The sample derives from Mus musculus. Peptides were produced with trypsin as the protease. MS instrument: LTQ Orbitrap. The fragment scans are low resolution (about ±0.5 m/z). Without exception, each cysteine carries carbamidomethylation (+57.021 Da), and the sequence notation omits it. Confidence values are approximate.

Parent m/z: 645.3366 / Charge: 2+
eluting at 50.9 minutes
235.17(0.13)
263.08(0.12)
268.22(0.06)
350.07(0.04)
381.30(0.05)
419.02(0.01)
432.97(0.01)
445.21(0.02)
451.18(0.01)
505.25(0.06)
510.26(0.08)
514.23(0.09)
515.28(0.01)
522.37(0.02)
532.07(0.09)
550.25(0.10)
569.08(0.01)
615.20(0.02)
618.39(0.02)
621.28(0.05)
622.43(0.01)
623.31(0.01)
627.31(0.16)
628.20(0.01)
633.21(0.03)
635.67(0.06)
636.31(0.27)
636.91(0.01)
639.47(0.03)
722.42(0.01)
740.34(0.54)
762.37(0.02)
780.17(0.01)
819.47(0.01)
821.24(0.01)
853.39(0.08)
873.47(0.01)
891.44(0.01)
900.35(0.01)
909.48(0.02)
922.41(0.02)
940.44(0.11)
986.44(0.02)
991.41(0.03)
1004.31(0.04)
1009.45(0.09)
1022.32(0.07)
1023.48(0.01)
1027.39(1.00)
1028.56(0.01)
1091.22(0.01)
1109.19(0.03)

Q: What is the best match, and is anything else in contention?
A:
1) YVSSLTEEISR[Label:13C(6)] [confident]

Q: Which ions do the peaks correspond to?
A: 235.17: a2 | 263.08: b2 | 268.22: y2 | 350.07: b3 | 381.30: y3 | 505.25: y9-H2O++ | 510.26: y4 | 514.23: y9++ | 550.25: b5 | 621.28: y5-H2O | 622.43: y5-H2O M+1 | 633.21: b6-H2O | 636.31: precursor-H2O++ | 740.34: y6 | 762.37: b7-H2O | 853.39: y7 | 940.44: y8 | 1004.31: b9-H2O | 1009.45: y9-H2O | 1022.32: b9 | 1023.48: b9 M+1 | 1027.39: y9 | 1028.56: y9 M+1